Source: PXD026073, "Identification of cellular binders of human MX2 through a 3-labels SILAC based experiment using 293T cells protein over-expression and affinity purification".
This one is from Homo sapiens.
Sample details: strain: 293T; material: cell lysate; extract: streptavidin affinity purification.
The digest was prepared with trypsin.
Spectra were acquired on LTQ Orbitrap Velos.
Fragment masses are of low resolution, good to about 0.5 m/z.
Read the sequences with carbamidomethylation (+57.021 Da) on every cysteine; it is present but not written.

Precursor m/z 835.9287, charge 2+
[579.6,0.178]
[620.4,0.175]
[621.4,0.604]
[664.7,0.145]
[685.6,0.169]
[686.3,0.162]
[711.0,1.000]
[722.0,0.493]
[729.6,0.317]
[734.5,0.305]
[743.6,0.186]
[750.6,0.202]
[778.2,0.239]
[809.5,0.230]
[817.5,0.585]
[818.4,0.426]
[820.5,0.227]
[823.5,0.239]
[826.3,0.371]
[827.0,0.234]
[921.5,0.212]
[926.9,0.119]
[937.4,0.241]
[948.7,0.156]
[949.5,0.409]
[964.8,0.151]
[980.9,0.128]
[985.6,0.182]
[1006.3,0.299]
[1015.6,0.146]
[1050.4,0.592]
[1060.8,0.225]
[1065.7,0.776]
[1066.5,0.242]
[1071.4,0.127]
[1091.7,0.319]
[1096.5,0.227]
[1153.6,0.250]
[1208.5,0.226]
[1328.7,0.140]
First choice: DLAYCVSQLPLTER[+6.0201]
Confidence: 0.99
Runners-up: n/a
Theoretical neutral mass: 1669.8441 Da; Precursor error: -0.7 ppm; Share of listed intensity explained: 28%; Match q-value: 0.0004; Precursor neutral mass: 1669.843 Da; Order not fixed by the main ion series: D1-L2, C5-V6, S7-Q8, P10-R14
Peak identities: y5 (621.4) | y11^2 (686.3) | y12^2 (722.0) | y6 (734.5) | parent-H2O^2 (827.0) | b8 (937.4) | y8 (949.5) | b9 (1050.4) | y10 (1208.5)